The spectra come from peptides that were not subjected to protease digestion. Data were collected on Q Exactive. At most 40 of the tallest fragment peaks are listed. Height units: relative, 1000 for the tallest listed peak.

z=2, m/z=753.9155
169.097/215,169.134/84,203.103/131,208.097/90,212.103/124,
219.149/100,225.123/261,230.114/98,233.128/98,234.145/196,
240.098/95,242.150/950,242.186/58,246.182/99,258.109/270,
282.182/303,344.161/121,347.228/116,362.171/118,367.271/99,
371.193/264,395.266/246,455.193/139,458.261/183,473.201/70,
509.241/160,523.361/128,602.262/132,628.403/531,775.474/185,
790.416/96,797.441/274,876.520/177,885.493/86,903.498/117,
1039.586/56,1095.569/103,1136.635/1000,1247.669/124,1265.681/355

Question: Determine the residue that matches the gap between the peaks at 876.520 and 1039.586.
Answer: The gap amounts to 163.066; the matching residue is tyrosine (Y) at residue mass 163.063.

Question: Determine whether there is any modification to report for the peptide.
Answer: No reportable modification.

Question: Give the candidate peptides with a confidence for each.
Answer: IQEPYTFPAILKS [99%]

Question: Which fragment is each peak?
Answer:
y2 234.145
y3 347.228
y6 628.403
y7 775.474
y8 876.520
y9 1039.586
y10 1136.635
y11 1265.681
b2 242.150
b3 371.193
y11-18 1247.669
b2-17 225.123
int. PA 169.097
int. QE-28 230.114
int. QE-18 240.098
int. LK 242.186
int. QE 258.109
int. PAI 282.182
int. PYT-18 344.161
int. PYT 362.171
int. PAIL 395.266
int. PYTF 509.241
int. PAILK 523.361

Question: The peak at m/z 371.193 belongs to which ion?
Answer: For m/z 371.193, the assignment is b3: the first 3 residues (IQE), charge 1+.

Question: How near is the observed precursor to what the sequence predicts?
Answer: That is an error of +2.3 ppm, since the calculated m/z is 753.9138.

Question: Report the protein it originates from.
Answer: N-acetylglucosamine-6-sulfatase (Gns, Q8BFR4, Mus musculus), residues 118 to 130.